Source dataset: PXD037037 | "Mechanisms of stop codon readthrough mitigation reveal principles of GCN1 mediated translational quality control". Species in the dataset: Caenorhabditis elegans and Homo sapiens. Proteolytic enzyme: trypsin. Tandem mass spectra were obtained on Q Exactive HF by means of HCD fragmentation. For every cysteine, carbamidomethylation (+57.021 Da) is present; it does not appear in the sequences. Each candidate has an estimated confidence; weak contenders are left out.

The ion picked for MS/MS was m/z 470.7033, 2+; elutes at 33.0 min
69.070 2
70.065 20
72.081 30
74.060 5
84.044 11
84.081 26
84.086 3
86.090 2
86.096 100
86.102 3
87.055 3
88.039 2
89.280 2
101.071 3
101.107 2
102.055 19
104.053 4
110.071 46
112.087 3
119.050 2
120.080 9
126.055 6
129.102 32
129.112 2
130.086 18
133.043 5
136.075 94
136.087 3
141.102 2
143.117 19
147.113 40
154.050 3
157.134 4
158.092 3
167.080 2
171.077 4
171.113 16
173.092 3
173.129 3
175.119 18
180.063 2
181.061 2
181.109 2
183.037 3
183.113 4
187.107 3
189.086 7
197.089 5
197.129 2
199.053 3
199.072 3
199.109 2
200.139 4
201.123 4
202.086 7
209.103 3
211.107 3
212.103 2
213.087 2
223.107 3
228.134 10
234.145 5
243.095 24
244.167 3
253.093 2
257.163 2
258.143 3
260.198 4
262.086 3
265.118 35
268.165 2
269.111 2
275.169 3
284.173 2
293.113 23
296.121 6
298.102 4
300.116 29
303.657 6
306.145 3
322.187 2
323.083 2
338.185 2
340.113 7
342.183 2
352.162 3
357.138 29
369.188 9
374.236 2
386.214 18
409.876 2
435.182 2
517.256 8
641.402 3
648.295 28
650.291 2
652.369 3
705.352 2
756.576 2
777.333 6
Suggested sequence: YEMMPNR
Reliability: very strong
Runners-up: none
Theoretical neutral mass: 939.3943 Da
Precursor error: -2.3 ppm
Matched intensity: 32%
Bonds covered: 5 of 6
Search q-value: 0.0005
From protein: NF-kappa-B-repressing factor (NKRF, O15226)
Location: 368-374
Protein's organism: Homo sapiens
Precursor neutral mass: 939.392 Da
Order not shown by the fragments: P5-N6
Labelled peaks: 175.119 [y1+], 386.214 [y3+], 517.256 [y4+], 648.295 [y5+], 777.333 [y6+], 293.113 [b2+], 158.092 [y1-NH3+], 369.188 [y3-NH3+], 265.118 [a2+], 70.065 [imm P], 84.044 [imm E-H2O], 87.055 [imm N], 102.055 [imm E], 104.053 [imm M], 112.087 [imm R-NH3], 129.112 [imm R], 136.075 [imm Y]